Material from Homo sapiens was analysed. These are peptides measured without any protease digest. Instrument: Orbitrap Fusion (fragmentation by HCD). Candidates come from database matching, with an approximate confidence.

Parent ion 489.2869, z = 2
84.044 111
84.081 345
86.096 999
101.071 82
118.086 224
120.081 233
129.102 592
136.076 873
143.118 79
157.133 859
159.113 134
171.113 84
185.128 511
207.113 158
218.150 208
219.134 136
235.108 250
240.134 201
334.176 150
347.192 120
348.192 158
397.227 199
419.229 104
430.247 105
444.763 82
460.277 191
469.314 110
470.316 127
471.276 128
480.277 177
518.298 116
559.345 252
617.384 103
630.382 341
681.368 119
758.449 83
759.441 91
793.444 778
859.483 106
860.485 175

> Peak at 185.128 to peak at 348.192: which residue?
That is a gap of 163.064, so it matches tyrosine (Y) (residue mass 163.063).

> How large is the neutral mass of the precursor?
Applying (m/z − 1.00728) × 2 yields 976.559 Da.

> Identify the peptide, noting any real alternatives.
ALYAVIEKA
Match confidence: 0.99
Also possible: n/a

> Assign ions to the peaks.
86.096 [imm L/I], 136.076 [imm Y], 157.133 [a2], 793.444 [y7], 185.128 [b2], 84.081 [imm K-17], 630.382 [y6], 559.345 [y5], 235.108 [internal YA], 218.150 [y2], 397.227 [y7^2+], 460.277 [y4], 480.277 [p-18^2+], 348.192 [b3], 207.113 [internal YA-28], 334.176 [internal YAV], 347.192 [y3], 518.298 [b5], 84.044 [imm E-18], 419.229 [b4], 171.113 [internal AV], 444.763 [b8^2+], 143.118 [internal AV-28]

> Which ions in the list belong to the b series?
b2, b3, b4, b5 and b8.

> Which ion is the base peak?
m/z 86.096 is imm L/I: the immonium ion of leucine or isoleucine.

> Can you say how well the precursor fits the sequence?
The theoretical value, m/z 489.2869, yields a relative error of -0.1 ppm.